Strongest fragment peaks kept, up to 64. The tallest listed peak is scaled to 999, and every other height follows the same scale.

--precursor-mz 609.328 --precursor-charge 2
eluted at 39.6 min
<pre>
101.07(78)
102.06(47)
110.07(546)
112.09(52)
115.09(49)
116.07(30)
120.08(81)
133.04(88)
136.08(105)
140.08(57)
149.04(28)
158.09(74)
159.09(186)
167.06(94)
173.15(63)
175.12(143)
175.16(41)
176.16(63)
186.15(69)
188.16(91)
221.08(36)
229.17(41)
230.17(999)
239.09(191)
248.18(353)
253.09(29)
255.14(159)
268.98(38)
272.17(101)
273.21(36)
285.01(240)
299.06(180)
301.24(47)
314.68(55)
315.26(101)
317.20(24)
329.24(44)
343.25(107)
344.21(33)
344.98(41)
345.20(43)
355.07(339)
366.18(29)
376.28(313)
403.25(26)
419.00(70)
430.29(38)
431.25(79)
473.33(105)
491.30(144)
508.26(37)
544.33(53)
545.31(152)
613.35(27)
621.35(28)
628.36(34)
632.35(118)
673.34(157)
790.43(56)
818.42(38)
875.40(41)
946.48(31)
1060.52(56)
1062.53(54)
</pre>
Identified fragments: 230.17 -> intact tag, 159.09 -> immonium W, 255.14 -> y2-NH3, 673.34 -> y5, 545.31 -> b3, 175.12 -> y1, 632.35 -> b4, 343.25 -> b1, 272.17 -> y2, 315.26 -> a1, 101.07 -> immonium Q, 158.09 -> y1-NH3, 790.43 -> a5, 112.09 -> immonium R-NH3, 875.40 -> y7, 430.29 -> b2, 818.42 -> b5, 946.48 -> b6
Ranked matches:
1. [TMT6plex]-LSDSWQPR: confident, 99%
Modified residues: a TMT 6/10/11-plex tag on the N-terminus
Molecular formula: C51[13C]4H85N14[15N]O16
Theoretical neutral mass: 1216.6403 Da
Share of listed intensity explained: 38%
Bonds covered: 7 of 7
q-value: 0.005
Taxon: Homo sapiens

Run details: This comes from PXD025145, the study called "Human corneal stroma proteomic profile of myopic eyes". Taxon: Homo sapiens. Sample details: run type: fraction series; material: corneal stroma tissue (surgical lenticule); clinical group: myopia; tmt channels: low myopia (3 pools) and high myopia (3 pools); fraction: fraction 8. Protease used: trypsin. Fragmentation was carried out by HCD, with Q Exactive as the instrument.